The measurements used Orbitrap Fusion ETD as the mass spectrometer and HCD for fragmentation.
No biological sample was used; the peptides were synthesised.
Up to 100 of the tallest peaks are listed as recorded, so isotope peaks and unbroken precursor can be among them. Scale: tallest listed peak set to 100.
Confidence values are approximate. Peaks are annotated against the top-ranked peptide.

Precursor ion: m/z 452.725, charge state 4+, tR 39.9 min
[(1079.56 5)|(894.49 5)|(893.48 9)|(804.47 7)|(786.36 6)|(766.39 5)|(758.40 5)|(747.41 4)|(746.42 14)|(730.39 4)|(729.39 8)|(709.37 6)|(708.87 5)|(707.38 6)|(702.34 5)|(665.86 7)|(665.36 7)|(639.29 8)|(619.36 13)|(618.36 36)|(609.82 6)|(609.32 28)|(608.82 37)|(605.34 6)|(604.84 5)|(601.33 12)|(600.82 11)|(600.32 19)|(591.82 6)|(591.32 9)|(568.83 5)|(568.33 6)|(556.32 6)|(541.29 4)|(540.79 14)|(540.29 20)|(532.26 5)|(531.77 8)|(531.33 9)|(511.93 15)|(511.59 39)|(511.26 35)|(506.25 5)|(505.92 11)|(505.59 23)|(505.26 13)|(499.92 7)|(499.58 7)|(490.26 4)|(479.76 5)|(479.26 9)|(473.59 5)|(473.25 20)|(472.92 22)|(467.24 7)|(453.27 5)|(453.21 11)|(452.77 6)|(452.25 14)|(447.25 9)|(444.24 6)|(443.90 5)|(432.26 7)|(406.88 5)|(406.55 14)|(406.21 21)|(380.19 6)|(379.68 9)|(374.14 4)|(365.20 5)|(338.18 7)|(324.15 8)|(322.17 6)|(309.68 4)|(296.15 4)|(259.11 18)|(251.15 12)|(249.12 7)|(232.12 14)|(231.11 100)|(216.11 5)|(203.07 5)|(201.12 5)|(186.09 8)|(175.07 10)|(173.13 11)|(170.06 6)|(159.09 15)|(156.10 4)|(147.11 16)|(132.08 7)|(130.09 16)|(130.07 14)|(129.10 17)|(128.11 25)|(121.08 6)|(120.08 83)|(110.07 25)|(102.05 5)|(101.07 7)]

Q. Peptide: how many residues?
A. 14 amino acid residues.

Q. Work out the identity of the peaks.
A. [(147.11, "y1"), (432.26, "y3"), (531.33, "y4"), (618.36, "y5"), (309.68, "y5++"), (746.42, "y6"), (893.48, "y7"), (447.25, "y7++"), (1079.56, "y8"), (540.29, "y8++"), (608.82, "y9++"), (406.21, "y9+++"), (665.36, "y10++"), (443.90, "y10+++"), (708.87, "y11++"), (472.92, "y11+++"), (766.39, "y12++"), (511.26, "y12+++"), (639.29, "b10++"), (129.10, "y1-H2O"), (130.09, "y1-NH3"), (729.39, "y6-NH3"), (365.20, "y6-NH3++"), (531.77, "y8-NH3++"), (259.11, "b2-H2O"), (374.14, "b3-H2O"), (102.05, "a1"), (249.12, "a2"), (173.13, "int(SL-CO)"), (175.07, "int(DS-CO)"), (201.12, "int(SL)"), (203.07, "int(DS)"), (251.15, "int(LH)"), (296.15, "int(HW-CO)"), (324.15, "int(HW)"), (338.18, "int(SLH)"), (453.21, "int(DSLH)"), (101.07, "immonium Q"), (110.07, "immonium H"), (120.08, "immonium F"), (159.09, "immonium W"), (121.08, "immonium F M+1"), (406.55, "y9+++ M+1"), (406.88, "y9+++ M+2"), (444.24, "y10+++ M+1"), (473.25, "y11+++ M+1"), (473.59, "y11+++ M+2"), (511.59, "y12+++ M+1"), (511.93, "y12+++ M+2"), (540.79, "y8++ M+1"), (541.29, "y8++ M+2"), (609.32, "y9++ M+1"), (609.82, "y9++ M+2"), (619.36, "y5 M+1"), (665.86, "y10++ M+1"), (709.37, "y11++ M+1"), (730.39, "y6-NH3 M+1"), (747.41, "y6 M+1"), (894.49, "y7 M+1")]

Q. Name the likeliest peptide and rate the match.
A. EFDSLHWFQSVREK (99%)

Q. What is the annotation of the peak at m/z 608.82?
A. That peak, m/z 608.82, is y9++: the last 9 residues (HWFQSVREK), charge 2+.

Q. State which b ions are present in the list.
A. b10.

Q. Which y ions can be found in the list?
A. y1, y3, y4, y5, y6, y7, y8, y9, y10, y11 and y12.